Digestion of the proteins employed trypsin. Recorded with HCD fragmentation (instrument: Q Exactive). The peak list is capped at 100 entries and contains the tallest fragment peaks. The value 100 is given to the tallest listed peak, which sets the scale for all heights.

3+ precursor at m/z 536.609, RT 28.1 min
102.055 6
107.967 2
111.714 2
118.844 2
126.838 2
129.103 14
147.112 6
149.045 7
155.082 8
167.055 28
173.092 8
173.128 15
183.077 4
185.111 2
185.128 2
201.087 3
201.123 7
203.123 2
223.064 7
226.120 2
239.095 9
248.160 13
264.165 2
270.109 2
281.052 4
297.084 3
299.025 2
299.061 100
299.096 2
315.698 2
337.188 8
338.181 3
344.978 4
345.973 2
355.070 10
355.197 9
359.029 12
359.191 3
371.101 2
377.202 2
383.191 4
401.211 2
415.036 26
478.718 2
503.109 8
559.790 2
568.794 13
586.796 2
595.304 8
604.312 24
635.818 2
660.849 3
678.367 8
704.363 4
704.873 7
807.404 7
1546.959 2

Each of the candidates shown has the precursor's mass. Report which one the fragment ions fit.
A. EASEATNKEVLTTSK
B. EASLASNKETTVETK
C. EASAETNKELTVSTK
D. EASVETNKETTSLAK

Select B (EASLASNKETTVETK). Ion types: b and y; matched: 5 for A, 11 for B, 5 for C and 4 for D.

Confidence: 0.99
Assignments:
102.055: a1
129.103: y1-18
147.112: y1
173.092: a2
183.077: b2-18
201.087: b2
248.160: y2
270.109: b3-18
359.191: y3-18
377.202: y3
383.191: b4-18
401.211: b8^2+
559.790: y10-18^2+
568.794: y10^2+
595.304: y11-18^2+
604.312: y11^2+
660.849: y12^2+
678.367: y6
704.363: y13^2+
807.404: y7